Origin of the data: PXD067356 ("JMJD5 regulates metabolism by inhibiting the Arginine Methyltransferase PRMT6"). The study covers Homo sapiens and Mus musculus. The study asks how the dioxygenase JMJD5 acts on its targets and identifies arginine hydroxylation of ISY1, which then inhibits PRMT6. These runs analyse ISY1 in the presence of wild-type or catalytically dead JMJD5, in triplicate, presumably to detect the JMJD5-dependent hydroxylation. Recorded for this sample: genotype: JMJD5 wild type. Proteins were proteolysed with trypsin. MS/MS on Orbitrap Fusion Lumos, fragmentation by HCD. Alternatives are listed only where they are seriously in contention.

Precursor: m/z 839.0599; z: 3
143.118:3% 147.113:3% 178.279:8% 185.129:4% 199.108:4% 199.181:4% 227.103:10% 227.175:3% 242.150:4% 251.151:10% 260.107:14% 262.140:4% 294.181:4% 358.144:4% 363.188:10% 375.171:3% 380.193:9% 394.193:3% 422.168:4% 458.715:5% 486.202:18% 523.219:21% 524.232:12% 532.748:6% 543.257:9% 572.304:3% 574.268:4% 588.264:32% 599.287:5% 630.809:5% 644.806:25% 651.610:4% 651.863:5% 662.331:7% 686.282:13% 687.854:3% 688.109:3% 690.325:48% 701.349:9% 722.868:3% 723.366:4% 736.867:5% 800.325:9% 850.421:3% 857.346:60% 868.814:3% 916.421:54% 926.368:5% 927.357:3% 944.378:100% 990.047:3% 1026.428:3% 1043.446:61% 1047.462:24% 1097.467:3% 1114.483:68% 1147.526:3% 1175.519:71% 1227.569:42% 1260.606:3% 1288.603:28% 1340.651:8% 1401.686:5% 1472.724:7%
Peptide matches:
#1 LHEYFPEMQILAVSGNYC[Carbamidomethyl]TDK (firm)
Mods: carbamidomethylation on C18; Chemical formula: C112H167N27O35S2; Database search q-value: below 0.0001; Observed mass: 2514.158 Da; Order taken from the database: L1-H2
What each peak is:
y8: 944.378
b9: 1175.519
y10: 1114.483
y9: 1043.446
y7: 857.346
b7: 916.421
b5: 690.325
y11: 1227.569
b9²⁺: 588.264
b10: 1288.603
b10²⁺: 644.806
b8: 1047.462
y4: 523.219
internal PEMQ: 486.202
internal MQ: 260.107
y5: 686.282
b8²⁺: 524.232
y3: 363.188
b2: 251.151
internal PE: 227.103
b3: 380.193
y6: 800.325
b4: 543.257
b11²⁺: 701.349
y12: 1340.651
b12: 1472.724
a5: 662.331
y8-H2O: 926.368
internal PEMQI: 599.287
b7²⁺: 458.715
b11: 1401.686
b12²⁺: 736.867
internal LA: 185.129
y2: 262.140
internal PEM: 358.144
internal IL-CO: 199.181
internal SGNY: 422.168
internal QI: 242.150
internal PE-CO: 199.108
y10-NH3: 1097.467
y8-NH3: 927.357
a9: 1147.526
y1: 147.113
b6²⁺: 394.193
internal IL: 227.175
y9-NH3: 1026.428
a10: 1260.606